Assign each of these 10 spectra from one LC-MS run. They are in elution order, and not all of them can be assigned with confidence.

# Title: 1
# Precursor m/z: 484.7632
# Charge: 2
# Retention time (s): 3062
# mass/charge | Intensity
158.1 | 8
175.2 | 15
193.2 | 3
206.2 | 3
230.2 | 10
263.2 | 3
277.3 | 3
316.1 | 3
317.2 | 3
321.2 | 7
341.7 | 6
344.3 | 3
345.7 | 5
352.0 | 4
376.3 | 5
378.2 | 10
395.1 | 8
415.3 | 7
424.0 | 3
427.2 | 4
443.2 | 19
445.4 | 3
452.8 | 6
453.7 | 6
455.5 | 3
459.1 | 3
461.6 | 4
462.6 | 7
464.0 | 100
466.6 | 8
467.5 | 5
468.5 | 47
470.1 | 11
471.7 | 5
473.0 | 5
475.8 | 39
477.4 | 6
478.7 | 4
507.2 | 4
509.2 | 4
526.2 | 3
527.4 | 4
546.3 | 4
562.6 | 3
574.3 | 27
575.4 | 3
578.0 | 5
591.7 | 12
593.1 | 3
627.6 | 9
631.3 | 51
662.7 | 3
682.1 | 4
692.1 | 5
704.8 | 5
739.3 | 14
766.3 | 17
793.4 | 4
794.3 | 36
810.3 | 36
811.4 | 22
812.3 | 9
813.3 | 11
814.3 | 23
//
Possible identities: {"[TMT6plex]-GGVMGYR": "98%"}
Modifications: a TMT 6/10/11-plex tag on the N-terminus
Chemical formula: C39[13C]4H70N11[15N]O11S
Monoisotopic mass: 967.5112 Da
Backbone bonds with an ion: 5 of 6
Identified fragments:
y1-NH3: 158.1
y1: 175.2
a2: 316.1
y2-NH3: 321.2
b2: 344.3
y3-NH3: 378.2
y3: 395.1
b3: 443.2
precursor-H2O(2+): 475.8
y4-NH3: 509.2
y4: 526.2
b4: 574.3
b4+i: 575.4
b5: 631.3
b6: 794.3

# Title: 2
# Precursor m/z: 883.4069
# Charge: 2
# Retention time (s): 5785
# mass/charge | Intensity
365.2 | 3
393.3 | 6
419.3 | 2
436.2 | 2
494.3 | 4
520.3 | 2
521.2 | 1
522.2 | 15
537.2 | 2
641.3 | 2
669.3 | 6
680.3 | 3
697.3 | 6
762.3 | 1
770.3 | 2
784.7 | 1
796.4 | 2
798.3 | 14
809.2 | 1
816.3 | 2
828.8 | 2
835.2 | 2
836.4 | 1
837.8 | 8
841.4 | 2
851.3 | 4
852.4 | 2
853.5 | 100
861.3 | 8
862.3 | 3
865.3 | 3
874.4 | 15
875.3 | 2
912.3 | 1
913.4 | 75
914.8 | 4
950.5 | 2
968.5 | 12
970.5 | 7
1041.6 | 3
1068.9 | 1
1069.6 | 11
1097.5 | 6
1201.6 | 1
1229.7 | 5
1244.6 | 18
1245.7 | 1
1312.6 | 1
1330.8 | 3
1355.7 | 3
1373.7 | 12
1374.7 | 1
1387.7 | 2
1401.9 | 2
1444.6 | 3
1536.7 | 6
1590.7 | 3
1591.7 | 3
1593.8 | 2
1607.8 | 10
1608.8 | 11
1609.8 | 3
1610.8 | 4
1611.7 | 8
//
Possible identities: {"[TMT6plex]-YEFEDGVC[Carbamidomethyl]TGGFR": "99%"}
Modifications: a TMT 6/10/11-plex tag on the N-terminus and carbamidomethylation on C8
Chemical formula: C75[13C]4H113N18[15N]O25S
Monoisotopic mass: 1764.7980 Da
Backbone bonds with an ion: 12 of 12
Identified fragments:
a1: 365.2
b1: 393.3
a2: 494.3
b2: 522.2
y5: 537.2
a3: 641.3
b3: 669.3
y6-NH3: 680.3
y6: 697.3
a4: 770.3
b4: 798.3
y8: 853.5
precursor-H2O(2+): 874.4
b5: 913.4
y9-H2O: 950.5
y9: 968.5
b6: 970.5
a7: 1041.6
b7: 1069.6
y10: 1097.5
b8: 1229.7
y11: 1244.6
y11+i: 1245.7
b9: 1330.8
y12-H2O: 1355.7
y12: 1373.7
y12+i: 1374.7
b10: 1387.7
b11: 1444.6
b12: 1591.7

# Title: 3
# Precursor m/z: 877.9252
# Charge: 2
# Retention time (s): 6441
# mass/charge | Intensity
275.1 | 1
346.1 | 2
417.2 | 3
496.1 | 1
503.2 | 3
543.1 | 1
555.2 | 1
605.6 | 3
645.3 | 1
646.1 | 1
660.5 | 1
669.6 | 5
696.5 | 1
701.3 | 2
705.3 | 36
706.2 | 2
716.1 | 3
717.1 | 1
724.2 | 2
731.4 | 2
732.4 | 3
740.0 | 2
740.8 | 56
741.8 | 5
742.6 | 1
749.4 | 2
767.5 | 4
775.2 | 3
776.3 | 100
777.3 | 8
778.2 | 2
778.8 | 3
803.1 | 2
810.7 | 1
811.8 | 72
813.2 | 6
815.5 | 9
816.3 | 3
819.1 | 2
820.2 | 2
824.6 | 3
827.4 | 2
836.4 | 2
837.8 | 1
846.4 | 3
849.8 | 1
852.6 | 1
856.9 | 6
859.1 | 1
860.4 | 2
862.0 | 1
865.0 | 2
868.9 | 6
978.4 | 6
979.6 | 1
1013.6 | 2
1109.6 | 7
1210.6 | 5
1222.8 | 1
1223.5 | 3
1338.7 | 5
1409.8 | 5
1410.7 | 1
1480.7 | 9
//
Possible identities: {"[TMT6plex]-LC[Carbamidomethyl]PTNYMTQAAAAN": "90%"}
Modifications: a TMT 6/10/11-plex tag on the N-terminus and carbamidomethylation on C2
Chemical formula: C71[13C]4H120N19[15N]O24S2
Monoisotopic mass: 1753.8330 Da
Backbone bonds with an ion: 7 of 13
Identified fragments:
y5: 417.2
b5: 815.5
precursor-H2O(2+): 868.9
b6: 978.4
b6+i: 979.6
b7: 1109.6
b8: 1210.6
b9: 1338.7
b10: 1409.8
b10+i: 1410.7
b11: 1480.7

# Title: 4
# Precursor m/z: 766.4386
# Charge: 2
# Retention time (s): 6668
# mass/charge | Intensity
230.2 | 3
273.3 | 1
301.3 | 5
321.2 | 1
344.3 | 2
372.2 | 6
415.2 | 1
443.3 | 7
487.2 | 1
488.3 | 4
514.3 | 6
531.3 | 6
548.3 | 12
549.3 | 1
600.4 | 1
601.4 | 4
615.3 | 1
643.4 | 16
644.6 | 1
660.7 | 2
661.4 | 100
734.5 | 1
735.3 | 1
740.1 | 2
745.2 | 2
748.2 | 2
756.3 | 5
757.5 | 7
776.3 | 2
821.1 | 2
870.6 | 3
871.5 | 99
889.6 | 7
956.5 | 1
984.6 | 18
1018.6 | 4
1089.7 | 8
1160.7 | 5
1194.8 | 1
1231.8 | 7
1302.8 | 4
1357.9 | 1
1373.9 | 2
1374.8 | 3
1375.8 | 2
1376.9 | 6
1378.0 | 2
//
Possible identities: {"[TMT6plex]-AAAAELN[Deamidated]IPLYR": "99%"}
Modifications: a TMT 6/10/11-plex tag on the N-terminus and deamidation on N7
Chemical formula: C67[13C]4H115N16[15N]O20
Monoisotopic mass: 1530.8609 Da
Backbone bonds with an ion: 9 of 11
Identified fragments:
a1: 273.3
b1: 301.3
a2: 344.3
b2: 372.2
b3: 443.3
b4: 514.3
y4-NH3: 531.3
y4: 548.3
y4+i: 549.3
b5: 643.4
b5+i: 644.6
y5: 661.4
b6: 756.3
precursor-H2O(2+): 757.5
b7: 871.5
y7: 889.6
b8: 984.6
y8: 1018.6
y9: 1089.7
y10: 1160.7
b10: 1194.8
y11: 1231.8

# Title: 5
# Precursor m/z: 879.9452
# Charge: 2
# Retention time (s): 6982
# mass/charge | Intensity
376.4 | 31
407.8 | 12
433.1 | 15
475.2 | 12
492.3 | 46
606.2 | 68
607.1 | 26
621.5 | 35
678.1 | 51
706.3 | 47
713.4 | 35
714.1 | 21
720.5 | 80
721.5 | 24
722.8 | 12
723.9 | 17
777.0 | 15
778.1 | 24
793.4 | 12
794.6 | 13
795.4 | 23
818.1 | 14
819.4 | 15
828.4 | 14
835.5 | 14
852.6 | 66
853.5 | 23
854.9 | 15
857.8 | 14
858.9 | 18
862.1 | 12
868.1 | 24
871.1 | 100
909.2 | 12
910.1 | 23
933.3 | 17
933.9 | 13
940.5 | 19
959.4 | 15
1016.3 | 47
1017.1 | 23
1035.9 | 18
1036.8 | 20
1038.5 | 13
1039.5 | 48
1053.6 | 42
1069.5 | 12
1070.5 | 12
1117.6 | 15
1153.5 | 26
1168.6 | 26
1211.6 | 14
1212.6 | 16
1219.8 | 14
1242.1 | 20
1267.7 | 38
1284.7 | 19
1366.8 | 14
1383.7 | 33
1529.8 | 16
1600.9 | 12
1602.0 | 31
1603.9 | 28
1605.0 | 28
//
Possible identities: {"[TMT6plex]-FDVN[Deamidated]SMDNMVK[TMT6plex]": "99%"}
Modifications: a TMT 6/10/11-plex tag on the N-terminus, deamidation on N4 and a TMT 6/10/11-plex tag on K11
Chemical formula: C70[13C]8H125N15[15N]2O24S2
Monoisotopic mass: 1757.8734 Da
Backbone bonds with an ion: 9 of 10
Identified fragments:
y1: 376.4
b2: 492.3
y3: 606.2
y3+i: 607.1
b4: 706.3
y4: 720.5
y4+i: 721.5
b5: 793.4
y5: 835.5
precursor-H2O(2+): 871.1
b7: 1039.5
y7: 1053.6
b8: 1153.5
y8: 1168.6
y9: 1267.7
b9: 1284.7
b10: 1383.7

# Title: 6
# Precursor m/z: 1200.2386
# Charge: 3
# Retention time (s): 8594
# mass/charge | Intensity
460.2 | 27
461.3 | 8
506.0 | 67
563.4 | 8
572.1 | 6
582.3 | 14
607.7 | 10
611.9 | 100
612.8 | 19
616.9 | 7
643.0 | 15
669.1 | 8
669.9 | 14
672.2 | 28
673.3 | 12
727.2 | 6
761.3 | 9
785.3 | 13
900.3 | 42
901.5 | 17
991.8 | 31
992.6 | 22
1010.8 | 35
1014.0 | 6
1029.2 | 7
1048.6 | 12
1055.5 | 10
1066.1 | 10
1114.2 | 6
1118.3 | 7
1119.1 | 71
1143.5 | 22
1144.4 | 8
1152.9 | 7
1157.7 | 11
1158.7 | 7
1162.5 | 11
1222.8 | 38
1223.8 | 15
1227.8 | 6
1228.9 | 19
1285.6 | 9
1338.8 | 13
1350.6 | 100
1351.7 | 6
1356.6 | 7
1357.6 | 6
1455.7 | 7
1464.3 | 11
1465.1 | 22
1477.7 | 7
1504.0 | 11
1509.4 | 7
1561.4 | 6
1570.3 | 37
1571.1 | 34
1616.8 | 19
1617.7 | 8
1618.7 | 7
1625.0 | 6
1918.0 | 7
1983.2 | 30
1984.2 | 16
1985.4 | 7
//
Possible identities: {"[TMT6plex]-DDPDLN[Deamidated]GADAAAFLPNFGDDDPDAK[TMT6plex]PFYR": "98%"}
Modifications: a TMT 6/10/11-plex tag on the N-terminus, deamidation on N6 and a TMT 6/10/11-plex tag on K25
Chemical formula: C155[13C]8H234N36[15N]2O54
Monoisotopic mass: 3597.6942 Da
Backbone bonds with an ion: 16 of 28
Identified fragments:
b2: 460.2
b2+i: 461.3
y6(2+): 506.0
y7(2+): 563.4
y4: 582.3
b10(2+): 607.7
y8(2+): 611.9
b4: 672.2
b4+i: 673.3
y10(2+): 727.2
b5: 785.3
b6: 900.3
b6+i: 901.5
y15(2+): 991.8
y6: 1010.8
y16(2+): 1048.6
b9: 1143.5
b9+i: 1144.4
y18(2+): 1157.7
y8: 1222.8
y8+i: 1223.8
y20(2+) or b22-H2O(2+): 1228.9
b11: 1285.6
y23(2+): 1350.6
b12: 1356.6
b12+i: 1357.6
y25(2+): 1464.3
b25(2+): 1509.4
y27-H2O(2+): 1561.4
y27(2+): 1570.3
b14: 1616.8
b14+i: 1617.7
y12: 1625.0
y15: 1983.2
y15+i: 1984.2

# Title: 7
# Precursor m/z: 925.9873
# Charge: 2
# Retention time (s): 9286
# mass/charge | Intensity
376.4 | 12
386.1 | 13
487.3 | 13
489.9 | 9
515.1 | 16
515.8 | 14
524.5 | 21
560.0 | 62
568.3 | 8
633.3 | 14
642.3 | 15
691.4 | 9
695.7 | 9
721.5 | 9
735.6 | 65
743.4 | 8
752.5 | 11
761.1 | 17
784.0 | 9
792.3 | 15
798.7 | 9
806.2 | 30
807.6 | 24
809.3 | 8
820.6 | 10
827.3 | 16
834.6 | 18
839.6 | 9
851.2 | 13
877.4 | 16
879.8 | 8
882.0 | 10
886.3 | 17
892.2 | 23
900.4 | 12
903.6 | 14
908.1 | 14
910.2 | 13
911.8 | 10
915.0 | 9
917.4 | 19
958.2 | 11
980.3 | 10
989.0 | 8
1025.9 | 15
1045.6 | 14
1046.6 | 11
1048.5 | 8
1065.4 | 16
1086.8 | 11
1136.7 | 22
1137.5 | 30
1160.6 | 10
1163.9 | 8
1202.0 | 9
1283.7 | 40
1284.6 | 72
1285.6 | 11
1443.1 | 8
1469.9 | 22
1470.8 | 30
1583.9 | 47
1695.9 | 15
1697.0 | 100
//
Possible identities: {"[TMT6plex]-GVTGFDATSAFWILH": "99%"}
Modifications: a TMT 6/10/11-plex tag on the N-terminus
Chemical formula: C85[13C]4H128N19[15N]O23
Monoisotopic mass: 1849.9566 Da
Backbone bonds with an ion: 10 of 14
Identified fragments:
b2: 386.1
b3: 487.3
y4: 568.3
b5: 691.4
b6: 806.2
b7: 877.4
y9: 1045.6
y9+i: 1046.6
b9: 1065.4
b10: 1136.7
y10: 1160.6
b11: 1283.7
b12: 1469.9
b14: 1695.9

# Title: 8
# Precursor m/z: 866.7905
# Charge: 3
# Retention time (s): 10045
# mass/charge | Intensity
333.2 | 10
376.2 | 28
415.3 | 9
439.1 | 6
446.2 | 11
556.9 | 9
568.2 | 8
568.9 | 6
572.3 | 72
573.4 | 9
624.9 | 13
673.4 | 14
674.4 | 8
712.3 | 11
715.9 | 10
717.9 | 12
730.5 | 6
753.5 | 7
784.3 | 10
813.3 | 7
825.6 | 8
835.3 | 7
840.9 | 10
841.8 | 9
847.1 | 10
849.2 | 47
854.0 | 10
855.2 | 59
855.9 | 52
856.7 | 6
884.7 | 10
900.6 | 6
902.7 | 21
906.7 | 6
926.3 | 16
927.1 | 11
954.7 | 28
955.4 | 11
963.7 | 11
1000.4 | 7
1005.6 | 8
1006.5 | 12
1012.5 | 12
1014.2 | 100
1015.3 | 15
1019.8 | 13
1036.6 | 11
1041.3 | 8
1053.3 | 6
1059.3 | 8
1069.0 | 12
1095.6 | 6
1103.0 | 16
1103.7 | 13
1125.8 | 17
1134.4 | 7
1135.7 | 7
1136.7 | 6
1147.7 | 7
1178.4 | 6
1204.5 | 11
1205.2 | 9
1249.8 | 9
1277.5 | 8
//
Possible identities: {"[TMT6plex]-N[Deamidated]QESIAYVLWDMSTGTPVK[TMT6plex]": "60%", "[TMT6plex]-NQ[Deamidated]ESIAYVLWDMSTGTPVK[TMT6plex]": "25%", "something else": "15%"}
The peaks do not settle the modification site.
Identified fragments for the leading candidate:
y1: 376.2
y3: 572.3
y3+i: 573.4
b9(2+): 624.9
y4: 673.4
y4+i: 674.4
b10(2+): 717.9
y5: 730.5
b5-H2O: 784.3
b12(2+): 840.9
b13(2+): 884.7
y7-H2O: 900.6
y15(2+): 955.4
b15(2+): 963.7
b16(2+): 1014.2
b7: 1036.6
b18-H2O(2+): 1103.0
b8: 1135.7
b8+i: 1136.7

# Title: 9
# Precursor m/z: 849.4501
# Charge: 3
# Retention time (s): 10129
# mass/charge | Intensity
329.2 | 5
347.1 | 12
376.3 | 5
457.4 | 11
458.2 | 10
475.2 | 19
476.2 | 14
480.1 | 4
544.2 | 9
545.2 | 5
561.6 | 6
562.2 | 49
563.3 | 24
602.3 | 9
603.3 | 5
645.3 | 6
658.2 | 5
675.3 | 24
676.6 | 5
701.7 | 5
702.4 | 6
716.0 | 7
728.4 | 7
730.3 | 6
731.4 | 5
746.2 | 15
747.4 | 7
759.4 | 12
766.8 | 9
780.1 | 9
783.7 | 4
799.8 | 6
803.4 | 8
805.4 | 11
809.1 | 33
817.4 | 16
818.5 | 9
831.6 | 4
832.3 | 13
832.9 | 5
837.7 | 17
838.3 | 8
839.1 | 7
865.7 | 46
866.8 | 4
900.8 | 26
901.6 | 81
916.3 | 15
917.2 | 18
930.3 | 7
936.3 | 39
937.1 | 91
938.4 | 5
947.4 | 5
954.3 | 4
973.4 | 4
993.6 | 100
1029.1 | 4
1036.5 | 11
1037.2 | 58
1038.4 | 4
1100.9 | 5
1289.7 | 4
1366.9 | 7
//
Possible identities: {"[TMT6plex]-EQGSVGEPLYLDVLAALSQN[Deamidated]GR": "85%", "[TMT6plex]-EQGSVGEPLYLDVLAALSQ[Deamidated]NGR": "5%"}
The peaks do not settle the modification site.
Modifications: a TMT 6/10/11-plex tag on the N-terminus and deamidation on N20
Chemical formula: C108[13C]4H181N28[15N]O38
Monoisotopic mass: 2545.3227 Da
Backbone bonds with an ion: 11 of 21
Identified fragments for the leading candidate:
y3-H2O: 329.2
y3: 347.1
y4: 475.2
b3: 544.2
y5: 562.2
y5+i: 563.3
y6-NH3: 658.2
y6: 675.3
y7-H2O: 728.4
b5: 730.3
y7: 746.2
y7+i: 747.4
b12(2+) or a6: 759.4
b13(2+): 809.1
y8: 817.4
y8+i: 818.5
b14(2+): 865.7
b15(2+): 900.8
b7: 916.3
b16(2+): 936.3
b18(2+): 1036.5
b10: 1289.7

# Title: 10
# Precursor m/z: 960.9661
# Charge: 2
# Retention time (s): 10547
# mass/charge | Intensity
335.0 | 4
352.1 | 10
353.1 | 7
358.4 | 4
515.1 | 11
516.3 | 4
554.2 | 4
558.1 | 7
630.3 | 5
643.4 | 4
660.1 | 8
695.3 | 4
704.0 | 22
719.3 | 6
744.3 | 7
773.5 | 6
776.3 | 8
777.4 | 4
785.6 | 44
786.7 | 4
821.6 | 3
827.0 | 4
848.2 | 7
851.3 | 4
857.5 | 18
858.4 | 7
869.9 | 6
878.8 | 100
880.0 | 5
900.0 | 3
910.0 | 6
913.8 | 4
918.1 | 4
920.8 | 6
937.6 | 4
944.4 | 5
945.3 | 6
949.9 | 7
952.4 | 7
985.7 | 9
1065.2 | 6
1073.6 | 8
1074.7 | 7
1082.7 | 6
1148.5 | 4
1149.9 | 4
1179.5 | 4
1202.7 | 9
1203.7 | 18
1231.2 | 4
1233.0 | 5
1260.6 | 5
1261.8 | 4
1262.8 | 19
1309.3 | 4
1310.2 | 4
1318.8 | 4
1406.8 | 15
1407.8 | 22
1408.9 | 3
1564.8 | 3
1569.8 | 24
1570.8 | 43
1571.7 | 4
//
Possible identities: {"[TMT6plex]-QSLGELSEEGFYWF": "99%"}
Modifications: a TMT 6/10/11-plex tag on the N-terminus
Chemical formula: C88[13C]4H126N17[15N]O27
Monoisotopic mass: 1919.9144 Da
Backbone bonds with an ion: 8 of 13
Identified fragments:
y2: 352.1
b1: 358.4
y3: 515.1
y3+i: 516.3
y5: 719.3
b5: 744.3
y6: 848.2
b6: 857.5
b6+i: 858.4
b7: 944.4
b8: 1073.6
b9: 1202.7
b11: 1406.8
b12: 1569.8

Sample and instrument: The sample was sourced from Paratrimastix pyriformis. Sample details: material: cells; tmt channels: differential centrifugation subcellular fractions (LOPIT). Protein cleavage by trypsin. Instrument used: Orbitrap Fusion. Fragmentation used: CID. Fragments were measured at unit resolution, so match them within 0.5 m/z.